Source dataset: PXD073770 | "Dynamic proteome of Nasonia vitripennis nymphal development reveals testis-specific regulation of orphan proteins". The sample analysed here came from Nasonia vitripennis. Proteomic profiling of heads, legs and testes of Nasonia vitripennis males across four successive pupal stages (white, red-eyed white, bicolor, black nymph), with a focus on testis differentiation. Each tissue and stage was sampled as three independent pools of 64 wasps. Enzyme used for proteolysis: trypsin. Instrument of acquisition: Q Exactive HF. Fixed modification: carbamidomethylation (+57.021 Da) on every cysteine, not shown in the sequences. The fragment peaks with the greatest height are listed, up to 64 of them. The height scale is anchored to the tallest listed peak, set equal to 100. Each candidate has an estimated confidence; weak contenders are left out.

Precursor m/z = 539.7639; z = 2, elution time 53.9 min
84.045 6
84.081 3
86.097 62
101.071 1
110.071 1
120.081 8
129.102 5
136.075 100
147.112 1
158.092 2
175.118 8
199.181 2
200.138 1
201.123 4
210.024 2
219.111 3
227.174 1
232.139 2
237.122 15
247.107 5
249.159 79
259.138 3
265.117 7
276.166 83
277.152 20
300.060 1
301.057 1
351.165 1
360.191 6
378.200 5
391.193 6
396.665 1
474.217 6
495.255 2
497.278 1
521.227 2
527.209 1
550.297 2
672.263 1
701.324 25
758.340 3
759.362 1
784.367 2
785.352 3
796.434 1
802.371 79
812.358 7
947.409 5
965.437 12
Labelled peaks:
* 175.118 = y1
* 276.166 = y2
* 391.193 = y3
* 701.324 = y5
* 351.165 = y5++
* 802.371 = y6
* 965.437 = y7
* 277.152 = b2
* 378.200 = b3
* 158.092 = y1-NH3
* 259.138 = y2-NH3
* 784.367 = y6-H2O
* 474.217 = y7-H2O++
* 360.191 = b3-H2O
* 785.352 = b6-H2O
* 249.159 = a2
* 237.122 = int(YT-CO)
* 247.107 = int(YT-H2O)
* 265.117 = int(YT)
* 527.209 = int(TYFD)
* 86.097 = imm(L/I)
* 120.081 = imm(F)
* 136.075 = imm(Y)
Interpretation: LYTYFDTR
Chance of being right: 99%
Molecular formula: C51H71N11O15
Share of listed intensity explained: 90%
From protein: Uncharacterized protein (A0A7M7TCF4)
Location: 479-486
Residues the ladder does not order: Y4-F5